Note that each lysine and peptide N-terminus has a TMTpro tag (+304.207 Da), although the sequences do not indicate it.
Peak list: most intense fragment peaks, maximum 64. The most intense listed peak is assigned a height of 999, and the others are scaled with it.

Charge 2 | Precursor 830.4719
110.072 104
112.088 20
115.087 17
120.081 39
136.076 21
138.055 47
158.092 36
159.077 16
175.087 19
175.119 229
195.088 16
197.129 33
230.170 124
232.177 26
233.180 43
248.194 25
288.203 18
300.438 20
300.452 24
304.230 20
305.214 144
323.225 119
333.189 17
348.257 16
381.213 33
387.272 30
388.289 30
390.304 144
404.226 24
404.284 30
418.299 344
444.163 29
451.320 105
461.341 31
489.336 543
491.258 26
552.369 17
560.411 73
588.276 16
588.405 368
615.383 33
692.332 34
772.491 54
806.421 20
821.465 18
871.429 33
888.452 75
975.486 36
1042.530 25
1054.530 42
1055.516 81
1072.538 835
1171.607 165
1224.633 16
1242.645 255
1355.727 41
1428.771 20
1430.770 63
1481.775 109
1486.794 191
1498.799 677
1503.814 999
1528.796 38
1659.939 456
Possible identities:
1. LAVPSPVSNSASAR (prob. 99%)
Precursor mass error: +1.0 ppm
Explained intensity: 57%
Cleavages seen: 10 of 13
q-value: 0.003
Species: Homo sapiens
Cleavage: one end was not made by the enzyme
What each peak is: 112.088 -> imm R-NH3, 158.092 -> y1-NH3, 159.077 -> SA internal, 175.119 -> y1, 197.129 -> VP internal, 305.214 -> tag ion, 333.189 -> y3, 381.213 -> VPSP internal, 390.304 -> a1, 404.226 -> y4, 418.299 -> b1, 461.341 -> a2, 489.336 -> b2, 491.258 -> y5, 560.411 -> a3, 588.276 -> y6-NH3, 588.405 -> b3, 692.332 -> y7, 772.491 -> b5, 821.465 -> precursor-H2O²⁺, 871.429 -> y9-NH3, 888.452 -> y9, 975.486 -> y10, 1054.530 -> y11-H2O, 1055.516 -> y11-NH3, 1072.538 -> y11, 1171.607 -> y12, 1224.633 -> y13-H2O, 1242.645 -> y13, 1659.939 -> precursor

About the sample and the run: This one is from Homo sapiens. The peptides result from digestion with trypsin. Instrument | Q Exactive HF-X. Fragment peaks have been charge-reduced to 1+ wherever their charge could be determined.